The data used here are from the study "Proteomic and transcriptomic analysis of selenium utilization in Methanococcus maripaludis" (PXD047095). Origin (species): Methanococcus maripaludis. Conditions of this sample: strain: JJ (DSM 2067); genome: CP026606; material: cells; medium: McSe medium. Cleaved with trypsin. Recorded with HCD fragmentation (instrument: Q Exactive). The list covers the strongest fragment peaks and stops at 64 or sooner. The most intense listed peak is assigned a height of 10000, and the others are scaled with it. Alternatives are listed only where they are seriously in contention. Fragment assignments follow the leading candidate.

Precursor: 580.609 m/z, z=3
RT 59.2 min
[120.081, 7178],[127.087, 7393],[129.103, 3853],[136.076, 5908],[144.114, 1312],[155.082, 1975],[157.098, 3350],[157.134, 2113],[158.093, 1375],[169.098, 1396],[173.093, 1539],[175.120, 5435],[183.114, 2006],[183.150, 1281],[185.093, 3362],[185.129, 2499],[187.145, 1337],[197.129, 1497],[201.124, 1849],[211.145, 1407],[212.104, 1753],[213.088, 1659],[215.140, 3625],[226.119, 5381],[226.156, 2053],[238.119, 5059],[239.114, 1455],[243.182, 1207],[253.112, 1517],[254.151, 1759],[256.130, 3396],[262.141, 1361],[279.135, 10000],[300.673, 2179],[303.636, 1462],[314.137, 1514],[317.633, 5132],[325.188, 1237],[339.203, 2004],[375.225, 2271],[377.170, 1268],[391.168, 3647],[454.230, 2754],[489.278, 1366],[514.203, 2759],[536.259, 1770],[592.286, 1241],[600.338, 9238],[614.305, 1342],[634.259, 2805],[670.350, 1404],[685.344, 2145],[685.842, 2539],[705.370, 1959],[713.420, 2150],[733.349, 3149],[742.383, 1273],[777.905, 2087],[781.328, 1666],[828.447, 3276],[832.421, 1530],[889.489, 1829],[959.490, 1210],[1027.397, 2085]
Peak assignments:
ion	m/z
y2	262.141
y3	375.225
y5	600.338
y5++	300.673
y6	713.420
y7	828.447
y8	959.490
b2	239.114
b4++	253.112
b5	634.259
b5++	317.633
b6	781.328
b6++	391.168
b8	1027.397
b8++	514.203
y1-H2O	129.103
internal-LPQ	339.203
internal-DLPQ	454.230
imm F	120.081
Candidate: HTHEEFMDLPQIDK [near certain]
Modifications: none
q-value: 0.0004
Stretches of unproven order: H1-T2, H3-E4, P10-Q11, D13-K14